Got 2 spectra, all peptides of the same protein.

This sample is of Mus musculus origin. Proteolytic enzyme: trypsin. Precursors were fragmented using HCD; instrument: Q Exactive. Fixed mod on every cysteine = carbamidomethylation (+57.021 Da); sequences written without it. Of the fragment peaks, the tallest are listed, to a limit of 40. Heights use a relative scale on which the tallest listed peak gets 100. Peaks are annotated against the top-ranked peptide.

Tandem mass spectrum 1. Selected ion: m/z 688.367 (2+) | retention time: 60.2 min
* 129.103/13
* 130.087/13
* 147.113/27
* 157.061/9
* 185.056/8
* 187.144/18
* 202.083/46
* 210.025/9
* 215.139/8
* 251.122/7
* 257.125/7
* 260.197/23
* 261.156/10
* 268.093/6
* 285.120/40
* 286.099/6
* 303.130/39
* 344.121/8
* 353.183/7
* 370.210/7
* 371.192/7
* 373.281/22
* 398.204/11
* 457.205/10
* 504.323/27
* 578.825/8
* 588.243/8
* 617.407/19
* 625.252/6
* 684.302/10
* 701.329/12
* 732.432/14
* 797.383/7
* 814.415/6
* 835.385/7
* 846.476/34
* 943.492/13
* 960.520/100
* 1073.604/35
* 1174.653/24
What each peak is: 147.113 = y1, 260.197 = y2, 373.281 = y3, 504.323 = y4, 617.407 = y5, 732.432 = y6, 846.476 = y7, 960.520 = y8, 1073.604 = y9, 1174.653 = y10, 202.083 = b2, 303.130 = b3, 129.103 = y1-18, 130.087 = y1-17, 943.492 = y8-17, 578.825 = y10-18(2+), 185.056 = b2-17, 285.120 = b3-18, 398.204 = b4-18, 187.144 = int(TL-28), 215.139 = int(TL), 344.121 = int(NND), 457.205 = int(LNND)
Ranked matches:
1. SNTLNNDIMLIK (0.99)

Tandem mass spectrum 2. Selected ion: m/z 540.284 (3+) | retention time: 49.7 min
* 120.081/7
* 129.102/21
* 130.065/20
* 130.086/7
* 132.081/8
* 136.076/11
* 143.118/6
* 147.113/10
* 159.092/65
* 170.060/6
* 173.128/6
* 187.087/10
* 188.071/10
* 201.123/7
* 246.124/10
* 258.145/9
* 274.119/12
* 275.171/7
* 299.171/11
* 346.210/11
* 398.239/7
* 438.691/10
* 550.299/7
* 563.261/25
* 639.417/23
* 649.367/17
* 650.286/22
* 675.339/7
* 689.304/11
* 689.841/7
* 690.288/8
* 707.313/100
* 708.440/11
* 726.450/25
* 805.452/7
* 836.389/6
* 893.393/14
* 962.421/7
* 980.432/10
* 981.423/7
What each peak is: 147.113 = y1, 275.171 = y2, 346.210 = y3, 563.261 = y5, 650.286 = y6, 707.313 = y7, 893.393 = y8, 980.432 = y9, 639.417 = b6, 726.450 = b7, 129.102 = y1-18, 130.086 = y1-17, 258.145 = y2-17, 689.304 = y7-18, 690.288 = y7-17, 438.691 = y8-17(2+), 962.421 = y9-18, 708.440 = b7-18, 246.124 = int(SW-28), 274.119 = int(SW), 299.171 = int(LQG), 398.239 = int(QGIV), 159.092 = immonium W
Ranked matches:
1. KLQGIVSWGSGCAQK (0.99)

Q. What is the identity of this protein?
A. Serine protease 1 (PRSS1, P00760, Bos taurus).

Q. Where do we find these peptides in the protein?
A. SNTLNNDIMLIK (101-112), KLQGIVSWGSGCAQK (209-223).

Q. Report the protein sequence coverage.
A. 11% coverage, from 27 of 246 residues.